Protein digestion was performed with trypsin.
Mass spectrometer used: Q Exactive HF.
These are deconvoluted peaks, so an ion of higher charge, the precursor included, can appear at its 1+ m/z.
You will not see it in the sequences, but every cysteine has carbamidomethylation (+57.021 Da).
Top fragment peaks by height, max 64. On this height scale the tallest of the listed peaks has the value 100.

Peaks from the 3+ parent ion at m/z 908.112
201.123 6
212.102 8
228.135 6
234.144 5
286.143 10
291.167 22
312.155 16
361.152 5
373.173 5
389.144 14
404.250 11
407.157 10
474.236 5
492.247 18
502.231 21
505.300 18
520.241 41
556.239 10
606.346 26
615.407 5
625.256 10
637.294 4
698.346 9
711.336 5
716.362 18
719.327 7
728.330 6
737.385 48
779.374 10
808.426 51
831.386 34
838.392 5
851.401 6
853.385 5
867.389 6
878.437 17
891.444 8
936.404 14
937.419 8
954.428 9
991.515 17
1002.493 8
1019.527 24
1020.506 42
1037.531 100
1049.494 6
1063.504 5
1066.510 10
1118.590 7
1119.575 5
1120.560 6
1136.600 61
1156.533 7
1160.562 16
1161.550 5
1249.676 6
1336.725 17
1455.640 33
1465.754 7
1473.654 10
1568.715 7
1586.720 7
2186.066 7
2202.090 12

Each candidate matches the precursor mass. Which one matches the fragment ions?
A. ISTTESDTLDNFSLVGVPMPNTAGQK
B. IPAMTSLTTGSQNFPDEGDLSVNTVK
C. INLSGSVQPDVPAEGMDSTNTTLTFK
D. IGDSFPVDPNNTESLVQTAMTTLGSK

Answer D: IGDSFPVDPNNTESLVQTAMTTLGSK. Matched b and y ions per candidate: 2 for A, 0 for B, 1 for C and 20 for D.

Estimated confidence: confident
Fragment assignments: 201.123 = int(SL), 212.102 = int(PN), 228.135 = int(VQ), 234.144 = y2, 286.143 = b3, 291.167 = y3, 312.155 = int(PVD), 373.173 = b4, 404.250 = y4, 407.157 = int(GDSF), 492.247 = a5, 502.231 = b5-H2O, 505.300 = y5, 520.241 = b5, 556.239 = int(PNNTE), 606.346 = y6, 637.294 = int(PVDPNN), 698.346 = b7-H2O, 716.362 = b7, 737.385 = y7, 808.426 = y8, 831.386 = b8, 1019.527 = y10-H2O, 1020.506 = y10-NH3, 1037.531 = y10, 1118.590 = y11-H2O, 1119.575 = y11-NH3, 1136.600 = y11, 1156.533 = b11, 1249.676 = y12, 1336.725 = y13, 1455.640 = b14-H2O, 1465.754 = y14, 1473.654 = b14, 1568.715 = b15-H2O, 1586.720 = b15, 2186.066 = y21-NH3